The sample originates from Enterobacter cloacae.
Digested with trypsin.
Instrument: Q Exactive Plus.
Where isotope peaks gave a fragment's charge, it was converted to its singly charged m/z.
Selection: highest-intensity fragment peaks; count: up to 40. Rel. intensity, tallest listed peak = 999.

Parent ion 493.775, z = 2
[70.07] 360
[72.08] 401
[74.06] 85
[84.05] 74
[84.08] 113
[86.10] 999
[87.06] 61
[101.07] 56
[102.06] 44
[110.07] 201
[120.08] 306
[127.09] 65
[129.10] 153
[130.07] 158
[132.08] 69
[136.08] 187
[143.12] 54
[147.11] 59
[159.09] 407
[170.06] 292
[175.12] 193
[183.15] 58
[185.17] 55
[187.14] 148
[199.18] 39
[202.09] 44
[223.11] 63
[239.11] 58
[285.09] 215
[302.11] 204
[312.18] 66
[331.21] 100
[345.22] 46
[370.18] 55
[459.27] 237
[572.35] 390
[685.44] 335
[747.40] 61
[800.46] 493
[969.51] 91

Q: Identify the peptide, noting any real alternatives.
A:
1. WDIIQGVR (99%)

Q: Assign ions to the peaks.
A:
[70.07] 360 ?
[72.08] 401 V immonium
[74.06] 85 ?
[84.05] 74 Q-NH3 immonium
[84.08] 113 ?
[86.10] 999 L/I immonium
[87.06] 61 ?
[101.07] 56 Q immonium
[102.06] 44 ?
[110.07] 201 ?
[120.08] 306 ?
[127.09] 65 ?
[129.10] 153 ?
[130.07] 158 ?
[132.08] 69 ?
[136.08] 187 ?
[143.12] 54 ?
[147.11] 59 ?
[159.09] 407 W immonium
[170.06] 292 ?
[175.12] 193 y1
[183.15] 58 ?
[185.17] 55 ?
[187.14] 148 ?
[199.18] 39 ?
[202.09] 44 ?
[223.11] 63 ?
[239.11] 58 ?
[285.09] 215 ?
[302.11] 204 b2
[312.18] 66 ?
[331.21] 100 y3
[345.22] 46 ?
[370.18] 55 ?
[459.27] 237 y4
[572.35] 390 y5
[685.44] 335 y6
[747.40] 61 ?
[800.46] 493 y7
[969.51] 91 ?

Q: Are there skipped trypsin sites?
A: The peptide contains none.

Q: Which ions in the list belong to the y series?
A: y1, y3, y4, y5, y6 and y7.

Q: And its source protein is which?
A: Ditrans,polycis-undecaprenyl-diphosphate synthase ((2E,6E)-farnesyl-diphosphate specific) (uppS, A0A330ELV8), residues 148 to 155; number of other genes with the same peptide: 2.

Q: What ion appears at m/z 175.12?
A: The peak at m/z 175.12 is y1: the last residue (R), charge 1+.